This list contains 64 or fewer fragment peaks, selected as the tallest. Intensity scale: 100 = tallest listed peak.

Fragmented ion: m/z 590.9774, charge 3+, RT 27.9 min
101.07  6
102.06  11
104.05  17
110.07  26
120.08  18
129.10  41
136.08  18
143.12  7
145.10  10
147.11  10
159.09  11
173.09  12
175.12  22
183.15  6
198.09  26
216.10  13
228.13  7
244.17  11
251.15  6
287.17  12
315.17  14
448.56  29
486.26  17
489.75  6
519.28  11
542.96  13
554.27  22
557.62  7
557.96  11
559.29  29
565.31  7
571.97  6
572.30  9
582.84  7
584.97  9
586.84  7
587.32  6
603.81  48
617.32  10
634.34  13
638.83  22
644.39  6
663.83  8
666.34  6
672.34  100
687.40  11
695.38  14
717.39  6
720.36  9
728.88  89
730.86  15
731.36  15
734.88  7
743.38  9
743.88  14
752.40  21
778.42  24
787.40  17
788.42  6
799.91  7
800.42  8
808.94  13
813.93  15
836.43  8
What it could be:
1. GSAVLHVENMVTAMRR, probability 0.99
Mods: none | Bond coverage: 9 of 15 | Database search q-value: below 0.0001 | Taxon: Akkermansia muciniphila | Neutral mass: 1769.910 Da | Order not shown by the fragments: N9-R15
Identified fragments: immonium E (102.06), immonium M (104.05), immonium H (110.07), internal-TA-CO (145.10), internal-TA (173.09), y1 (175.12), b3-H2O (198.09), b3 (216.10), internal-LH (251.15), a4 (287.17), b4 (315.17), y8^2+ (489.75), y13^3+ (519.28), y14^3+ (542.96), y9^2+ (554.27), b6 (565.31), y15^3+ (571.97), y15^3+ isotope (572.30), prec-H2O^3+ (584.97), y10^2+ (603.81), y5-NH3 (617.32), y11-NH3^2+ (663.83), y11^2+ (672.34), y12^2+ (728.88), y13^2+ (778.42), y14^2+ (813.93)

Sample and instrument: Organism(s): Akkermansia muciniphila ATCC BAA-835. Protein cleavage by trypsin. MS instrument: Orbitrap Exploris 480 | fragmentation: HCD.